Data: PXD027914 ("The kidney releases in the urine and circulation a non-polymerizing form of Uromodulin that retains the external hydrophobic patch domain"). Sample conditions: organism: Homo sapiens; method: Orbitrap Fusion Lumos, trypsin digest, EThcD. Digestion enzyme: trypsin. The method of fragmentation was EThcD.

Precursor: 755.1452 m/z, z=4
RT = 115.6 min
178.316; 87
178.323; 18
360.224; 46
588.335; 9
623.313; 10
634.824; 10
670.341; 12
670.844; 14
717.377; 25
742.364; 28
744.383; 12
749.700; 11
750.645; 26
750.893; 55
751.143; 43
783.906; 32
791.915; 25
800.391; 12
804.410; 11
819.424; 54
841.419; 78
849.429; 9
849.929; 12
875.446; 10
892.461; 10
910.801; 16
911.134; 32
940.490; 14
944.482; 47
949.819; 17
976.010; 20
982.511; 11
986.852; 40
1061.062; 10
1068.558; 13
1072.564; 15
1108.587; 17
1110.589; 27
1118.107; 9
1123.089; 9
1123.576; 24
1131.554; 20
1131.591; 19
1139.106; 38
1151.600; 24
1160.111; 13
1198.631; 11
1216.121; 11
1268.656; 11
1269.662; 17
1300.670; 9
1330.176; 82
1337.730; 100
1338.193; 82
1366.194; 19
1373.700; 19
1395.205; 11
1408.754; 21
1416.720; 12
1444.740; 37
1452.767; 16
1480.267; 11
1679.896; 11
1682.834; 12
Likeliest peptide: IGTAEVESALVLHDQVAEAAVVGYPHDVK
Assignment confidence: confident, 99%
Chemical formula: C134H213N35O44; Calculated mass: 3016.5506 Da; Precursor error: +0.4 ppm; Order not fixed by the main ion series: I1-G2, E5-V6, L10-H13, Q15-V16, A20-V21, Y24-D27
Fragment matches: 360.224 = c4 | 588.335 = c6 | 634.824 = z12++ | 670.341 = z13++ | 670.844 = z13++ M+1 | 717.377 = c7 | 742.364 = z6 | 750.645 = precursor-H2O++++ | 750.893 = precursor-NH3++++ | 751.143 = precursor-NH3++++ M+1 | 783.906 = z15++ | 791.915 = y15++ | 800.391 = z7+H | 804.410 = c8 | 841.419 = z16++ | 849.429 = y16++ | 849.929 = y16++ M+1 | 875.446 = c9 | 892.461 = y25+++ | 910.801 = z26+++ | 911.134 = z26+++ M+1 | 940.490 = c18++ | 944.482 = z27+++ | 949.819 = y27+++ | 976.010 = c19++ | 1061.062 = c21++ | 1068.558 = z10 | 1072.564 = z20++ | 1110.589 = c22++ | 1139.106 = c23++ | 1151.600 = z22++ | 1216.121 = z23++ | 1330.176 = z25++ | 1337.730 = c13 | 1338.193 = y25++ | 1373.700 = y26++ | 1395.205 = c27++ | 1444.740 = c28++ | 1452.767 = c14 | 1679.896 = c16 | 1682.834 = z16+H